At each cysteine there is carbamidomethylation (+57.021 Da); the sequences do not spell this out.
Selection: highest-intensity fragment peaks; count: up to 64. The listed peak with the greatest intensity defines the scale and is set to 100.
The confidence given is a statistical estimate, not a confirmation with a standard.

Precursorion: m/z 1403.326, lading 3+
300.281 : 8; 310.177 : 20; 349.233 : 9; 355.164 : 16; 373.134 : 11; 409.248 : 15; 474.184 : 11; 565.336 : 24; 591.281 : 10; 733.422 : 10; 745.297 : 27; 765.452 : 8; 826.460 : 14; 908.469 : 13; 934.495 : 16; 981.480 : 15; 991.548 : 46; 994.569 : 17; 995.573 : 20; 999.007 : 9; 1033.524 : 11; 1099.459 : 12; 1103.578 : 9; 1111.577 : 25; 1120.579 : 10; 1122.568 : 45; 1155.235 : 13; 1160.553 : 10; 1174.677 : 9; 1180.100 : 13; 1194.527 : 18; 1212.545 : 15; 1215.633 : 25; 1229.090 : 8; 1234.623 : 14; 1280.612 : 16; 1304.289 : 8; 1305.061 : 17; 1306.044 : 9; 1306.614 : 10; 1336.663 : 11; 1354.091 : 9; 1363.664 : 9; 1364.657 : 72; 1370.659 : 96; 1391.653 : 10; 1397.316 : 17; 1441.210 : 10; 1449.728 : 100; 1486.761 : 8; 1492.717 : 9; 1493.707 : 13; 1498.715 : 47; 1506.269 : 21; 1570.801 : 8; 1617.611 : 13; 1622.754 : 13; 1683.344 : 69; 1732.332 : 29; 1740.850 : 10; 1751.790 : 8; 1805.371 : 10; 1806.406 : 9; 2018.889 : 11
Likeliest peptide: EAATQEDPEQLPELEAHGVS[Phospho]ESEGEER[Label:13C(6)]PVAEEEILLR[Label:13C(6)]
Reliability: good
Modifications: phosphorylation on S20, a heavy SILAC label on R27 and a heavy SILAC label on R37
Elemental formula: C161[13C]12H276N47O72P
Bond coverage: 10 of 36
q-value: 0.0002
Protein: U3 small nucleolar RNA-associated protein 14 homolog A (UTP14A, Q9BVJ6)
Position in protein: 386-422
Taxon: Homo sapiens
Precursor neutral mass: 4206.956 Da
Fragment assignments: b4-H2O at 355.164 | int QED at 373.134 | int TQED at 474.184 | y12(2+) at 733.422 | b7 at 745.297 | y14(2+) at 826.460 | y16(2+) at 934.495 | y17(2+) at 999.007 | y18-H3PO4(2+) at 1033.524 | b10 at 1099.459 | y20-H3PO4(2+) at 1111.577 | y20(2+) at 1160.553 | y10 at 1174.677 | y21-H3PO4(2+) at 1180.100 | b11-H2O at 1194.527 | b11 at 1212.545 | y22-H3PO4(2+) at 1215.633 | y21(2+) at 1229.090 | y24-H3PO4(2+) at 1336.663 | precursor-H3PO4(3+) at 1370.659 | precursor-H2O(3+) at 1397.316 | y25-H2O(2+) at 1441.210 | y26-H3PO4(2+) at 1449.728 | y26(2+) at 1498.715 | y27-H3PO4(2+) at 1506.269 | y30-H3PO4(2+) at 1683.344 | y30(2+) at 1732.332 | y31-H3PO4(2+) at 1740.850 | b16 at 1751.790 | y32-H3PO4(2+) at 1805.371

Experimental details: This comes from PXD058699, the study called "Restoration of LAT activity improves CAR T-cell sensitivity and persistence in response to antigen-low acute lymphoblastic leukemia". Origin (species): Homo sapiens. Experimental condition: strain: Jurkat (CD22BBz CAR clone) co-incubated with NALM6; material: cells; time: 15 min co-incubation; extract: phosphopeptides (TiO2 and Fe-NTA enrichment); fraction: high pH fraction 5. Peptides were produced with trypsin as the protease. Peptides were fragmented with HCD and the spectra were recorded on Q Exactive HF-X.